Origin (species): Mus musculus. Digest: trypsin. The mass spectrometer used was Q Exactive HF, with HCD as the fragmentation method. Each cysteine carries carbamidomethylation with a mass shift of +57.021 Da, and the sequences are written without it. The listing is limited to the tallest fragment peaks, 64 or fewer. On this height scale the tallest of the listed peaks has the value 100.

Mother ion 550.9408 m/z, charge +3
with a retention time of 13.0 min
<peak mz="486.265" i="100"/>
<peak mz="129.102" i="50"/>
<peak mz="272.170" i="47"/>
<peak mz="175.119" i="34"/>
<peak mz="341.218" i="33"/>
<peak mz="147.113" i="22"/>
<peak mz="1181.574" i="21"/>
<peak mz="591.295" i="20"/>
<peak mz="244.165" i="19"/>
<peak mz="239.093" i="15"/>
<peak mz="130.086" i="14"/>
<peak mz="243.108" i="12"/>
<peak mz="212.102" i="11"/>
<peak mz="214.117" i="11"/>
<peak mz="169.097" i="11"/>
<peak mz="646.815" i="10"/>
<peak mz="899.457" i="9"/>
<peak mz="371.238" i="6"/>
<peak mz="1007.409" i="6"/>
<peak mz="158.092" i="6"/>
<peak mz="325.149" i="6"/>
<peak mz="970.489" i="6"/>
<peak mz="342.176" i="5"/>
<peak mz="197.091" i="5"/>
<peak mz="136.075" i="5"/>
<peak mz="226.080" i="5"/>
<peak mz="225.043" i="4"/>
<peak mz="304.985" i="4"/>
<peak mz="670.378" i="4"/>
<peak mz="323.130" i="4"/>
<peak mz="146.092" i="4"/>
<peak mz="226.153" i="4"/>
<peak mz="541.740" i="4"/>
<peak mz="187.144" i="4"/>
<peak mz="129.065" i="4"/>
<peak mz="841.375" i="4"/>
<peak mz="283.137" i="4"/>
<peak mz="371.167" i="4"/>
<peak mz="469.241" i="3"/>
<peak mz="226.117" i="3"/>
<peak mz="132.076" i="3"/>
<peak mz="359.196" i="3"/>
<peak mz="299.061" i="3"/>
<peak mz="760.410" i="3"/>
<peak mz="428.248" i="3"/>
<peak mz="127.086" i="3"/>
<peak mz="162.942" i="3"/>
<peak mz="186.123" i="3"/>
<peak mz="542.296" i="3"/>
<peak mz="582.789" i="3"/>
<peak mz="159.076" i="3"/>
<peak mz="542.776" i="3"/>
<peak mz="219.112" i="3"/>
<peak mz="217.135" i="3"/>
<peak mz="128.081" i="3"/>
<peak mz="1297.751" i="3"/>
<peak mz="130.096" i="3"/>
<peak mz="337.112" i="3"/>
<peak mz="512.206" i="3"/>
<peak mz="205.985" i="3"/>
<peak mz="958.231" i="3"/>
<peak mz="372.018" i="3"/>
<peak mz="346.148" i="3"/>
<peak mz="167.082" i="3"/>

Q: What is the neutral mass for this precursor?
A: 1649.801 Da, i.e. (m/z − 1.00728) × 3.

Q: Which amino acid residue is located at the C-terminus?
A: K (lysine).

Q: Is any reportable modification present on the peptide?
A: Modifications to report: none.

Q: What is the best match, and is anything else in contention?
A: VNQQPNANDKNSPPK (prob. 0.99)

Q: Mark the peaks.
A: 129.10 y1-H2O; 130.09 y1-NH3; 147.11 y1; 186.12 a2; 197.09 b2-NH3; 214.12 b2; 226.15 y2-H2O; 244.17 y2; 283.14 internal PNA; 325.15 b3-NH3; 341.22 y3; 342.18 b3; 371.17 internal NQQ; 428.25 y4; 512.21 internal PNAND; 542.30 y5; 542.78 y10^2+; 582.79 y11-NH3^2+; 591.30 y11^2+; 670.38 y6; 899.46 y8; 970.49 y9; 1181.57 y11

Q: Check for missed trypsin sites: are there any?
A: Missed sites: 1, after K10.